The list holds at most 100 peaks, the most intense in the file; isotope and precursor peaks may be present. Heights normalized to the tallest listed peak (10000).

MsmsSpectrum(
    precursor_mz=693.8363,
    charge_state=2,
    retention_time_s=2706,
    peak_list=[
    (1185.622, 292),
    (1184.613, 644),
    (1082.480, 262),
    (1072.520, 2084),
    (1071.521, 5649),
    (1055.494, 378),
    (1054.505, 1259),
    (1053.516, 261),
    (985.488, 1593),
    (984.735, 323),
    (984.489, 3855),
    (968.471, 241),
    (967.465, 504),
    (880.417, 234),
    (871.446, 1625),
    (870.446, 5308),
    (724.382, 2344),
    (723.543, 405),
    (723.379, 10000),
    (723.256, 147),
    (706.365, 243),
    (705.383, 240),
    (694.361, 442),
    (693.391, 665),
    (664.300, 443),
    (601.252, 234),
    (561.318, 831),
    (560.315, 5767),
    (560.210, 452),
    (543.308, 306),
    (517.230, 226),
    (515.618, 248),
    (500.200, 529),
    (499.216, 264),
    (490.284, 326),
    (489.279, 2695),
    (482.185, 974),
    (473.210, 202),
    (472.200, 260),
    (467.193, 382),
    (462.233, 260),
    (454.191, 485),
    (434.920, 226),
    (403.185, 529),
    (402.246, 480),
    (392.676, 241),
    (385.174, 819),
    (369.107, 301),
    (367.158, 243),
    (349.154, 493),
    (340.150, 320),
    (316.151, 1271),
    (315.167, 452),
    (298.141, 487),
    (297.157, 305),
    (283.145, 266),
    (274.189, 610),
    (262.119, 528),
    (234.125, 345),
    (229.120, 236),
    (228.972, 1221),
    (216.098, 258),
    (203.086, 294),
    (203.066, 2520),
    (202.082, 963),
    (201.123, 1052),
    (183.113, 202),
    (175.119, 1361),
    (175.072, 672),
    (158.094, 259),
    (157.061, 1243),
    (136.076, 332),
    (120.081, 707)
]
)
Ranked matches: {"SDLSNFYASQVR": "near certain, 99%"}
Modifications: none
Mass error: +0.4 ppm
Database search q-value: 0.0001
Neutral mass: 1385.658 Da
Order not fixed by the main ion series: S1-D2
Matched peaks:
120.081  imm(F)
136.076  imm(Y)
158.094  y1-17
175.072  a2
175.119  y1
183.113  LS-18 internal
201.123  LS internal
202.082  SN internal
203.066  b2
203.086  SN internal iso1
216.098  SQ internal
229.120  DL internal
234.125  NF-28 internal
262.119  NF internal
274.189  y2
297.157  LSN-18 internal
298.141  b3-18
315.167  LSN internal
316.151  b3
385.174  b4-18
402.246  y3
403.185  b4
462.233  LSNF internal
489.279  y4
490.284  y4 iso1
499.216  b5-18
500.200  b5-17
517.230  b5
560.315  y5
561.318  y5 iso1
664.300  b6
723.379  y6
724.382  y6 iso1
870.446  y7
871.446  y7 iso1
967.465  y8-17
968.471  y8-17 iso1
984.489  y8
985.488  y8 iso1
1053.516  y9-18
1054.505  y9-17
1071.521  y9
1072.520  y9 iso1
1184.613  y10
1185.622  y10 iso1

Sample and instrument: Experimental condition: organism: Metallosphaera javensis; material: whole cells; treatment: none (host monoculture). Digestion: trypsin. Mass spectrometer Orbitrap Exploris 480, fragmentation HCD.